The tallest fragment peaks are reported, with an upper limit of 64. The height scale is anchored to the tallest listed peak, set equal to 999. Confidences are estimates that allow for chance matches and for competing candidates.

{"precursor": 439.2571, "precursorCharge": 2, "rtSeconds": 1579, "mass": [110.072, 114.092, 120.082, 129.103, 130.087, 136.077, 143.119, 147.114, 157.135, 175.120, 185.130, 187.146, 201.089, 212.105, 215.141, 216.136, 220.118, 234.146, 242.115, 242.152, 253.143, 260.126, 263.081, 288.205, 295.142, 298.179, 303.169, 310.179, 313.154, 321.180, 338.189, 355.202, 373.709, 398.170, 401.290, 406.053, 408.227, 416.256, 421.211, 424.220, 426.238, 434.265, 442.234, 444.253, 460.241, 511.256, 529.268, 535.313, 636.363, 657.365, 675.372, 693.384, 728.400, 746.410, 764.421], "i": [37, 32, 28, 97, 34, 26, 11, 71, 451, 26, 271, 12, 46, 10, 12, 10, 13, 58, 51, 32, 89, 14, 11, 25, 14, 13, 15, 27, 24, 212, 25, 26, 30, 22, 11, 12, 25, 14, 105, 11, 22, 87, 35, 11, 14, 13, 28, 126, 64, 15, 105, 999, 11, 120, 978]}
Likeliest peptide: IAGTTLSSK
Match confidence: almost certain
PTMs: none; Taxon: Homo sapiens; Precursor neutral mass: 876.500 Da; Stretches of unproven order: none
Peak annotations: {"147.114": "y1", "234.146": "y2", "321.180": "y3", "434.265": "y4", "535.313": "y5", "636.363": "y6", "693.384": "y7", "764.421": "y8", "185.130": "b2", "242.152": "b3", "444.253": "b5", "129.103": "y1-H2O", "130.087": "y1-NH3", "216.136": "y2-H2O", "303.169": "y3-H2O", "416.256": "y4-H2O", "675.372": "y7-H2O", "338.189": "y7-H2O++", "746.410": "y8-H2O", "373.709": "y8-H2O++", "426.238": "b5-H2O", "157.135": "a2", "187.146": "internal TL-CO", "215.141": "internal TL", "242.115": "internal GTT-H2O", "260.126": "internal GTT"}

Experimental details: Taxon: Homo sapiens. Fragmentation | HCD.